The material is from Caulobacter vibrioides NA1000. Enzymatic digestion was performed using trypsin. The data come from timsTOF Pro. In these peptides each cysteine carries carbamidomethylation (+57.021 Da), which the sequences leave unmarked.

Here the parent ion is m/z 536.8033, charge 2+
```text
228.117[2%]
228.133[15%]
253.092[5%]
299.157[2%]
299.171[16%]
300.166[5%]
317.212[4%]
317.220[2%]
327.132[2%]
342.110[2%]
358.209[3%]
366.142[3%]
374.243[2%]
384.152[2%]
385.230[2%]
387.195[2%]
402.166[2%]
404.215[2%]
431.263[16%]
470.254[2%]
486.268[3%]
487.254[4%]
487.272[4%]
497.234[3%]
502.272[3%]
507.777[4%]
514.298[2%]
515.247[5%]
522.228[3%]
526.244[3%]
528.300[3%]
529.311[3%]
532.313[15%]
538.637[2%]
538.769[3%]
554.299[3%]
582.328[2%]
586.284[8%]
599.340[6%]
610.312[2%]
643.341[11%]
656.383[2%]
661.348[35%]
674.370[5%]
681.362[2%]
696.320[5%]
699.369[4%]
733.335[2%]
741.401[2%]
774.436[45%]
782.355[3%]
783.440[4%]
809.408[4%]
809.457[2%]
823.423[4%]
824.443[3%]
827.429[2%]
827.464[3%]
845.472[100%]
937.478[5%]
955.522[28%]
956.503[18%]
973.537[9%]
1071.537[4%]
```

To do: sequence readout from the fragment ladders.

Precursor: m/z 536.8033; charge: 2+; neutral mass: 1071.592 Da.

y series | from C-terminus | start H2O + H+ (19.018):
y ion 317.220: +298.202 = a gap, not read here
y ion 374.243: +57.023 = G
y ion 431.263: +57.020 = G
y ion 532.313: +101.050 = T
y ion 661.348: +129.035 = E
y ion 774.436: +113.088 = L/I
y ion 845.472: +71.036 = A
y ion 973.537: +128.065 = Q
Delta (MH+ - last y): 99.06 = V

The b ladder begins at 1.007 (a proton) and is read from the N-terminus:
b2 228.133: +227.126 = maybe A + R, or L/I + N, or Q + V; order not shown
b3 299.171: +71.038 = A
b ion 699.369: +400.198 = a gap, not read here

Combined: VQALETGG[298.202 Da]. These steps give only the mass of each gap. Each L may be isoleucine.

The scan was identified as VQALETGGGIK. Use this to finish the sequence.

- GIK: calculated 298.200, observed 298.202
Total: 1071.592 Da calculated, 1071.592 Da from the precursor.

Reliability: 0.99
Peak identities:
228.133: b2
299.171: b3
317.220: y3
374.243: y4
431.263: y5
487.272: y10^2
514.298: y6-H2O
528.300: prec-NH3^2
532.313: y6
643.341: y7-H2O
661.348: y7
681.362: b7-H2O
699.369: b7
774.436: y8
827.464: y9-H2O
845.472: y9
955.522: y10-H2O
956.503: y10-NH3
973.537: y10